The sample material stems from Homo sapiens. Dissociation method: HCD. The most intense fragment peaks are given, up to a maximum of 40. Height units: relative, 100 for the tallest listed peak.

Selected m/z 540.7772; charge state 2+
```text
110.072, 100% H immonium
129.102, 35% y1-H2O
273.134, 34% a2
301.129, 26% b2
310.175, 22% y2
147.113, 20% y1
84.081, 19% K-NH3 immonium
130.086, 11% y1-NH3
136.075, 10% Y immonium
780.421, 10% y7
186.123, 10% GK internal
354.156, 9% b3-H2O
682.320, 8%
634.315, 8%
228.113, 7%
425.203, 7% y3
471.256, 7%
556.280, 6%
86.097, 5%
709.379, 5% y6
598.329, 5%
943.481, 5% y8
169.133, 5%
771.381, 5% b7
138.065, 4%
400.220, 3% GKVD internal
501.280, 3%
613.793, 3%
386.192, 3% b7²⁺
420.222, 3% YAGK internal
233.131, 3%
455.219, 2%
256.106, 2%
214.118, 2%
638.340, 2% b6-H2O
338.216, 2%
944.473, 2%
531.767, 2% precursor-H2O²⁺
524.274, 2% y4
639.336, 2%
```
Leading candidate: HYAGKVDYK
Reliability: almost certain
Mods: none
Calculated mass: 1079.5400 Da
Mass error: -0.1 ppm
Share of listed intensity explained: 82%
Order not fixed by the main ion series: G4-K5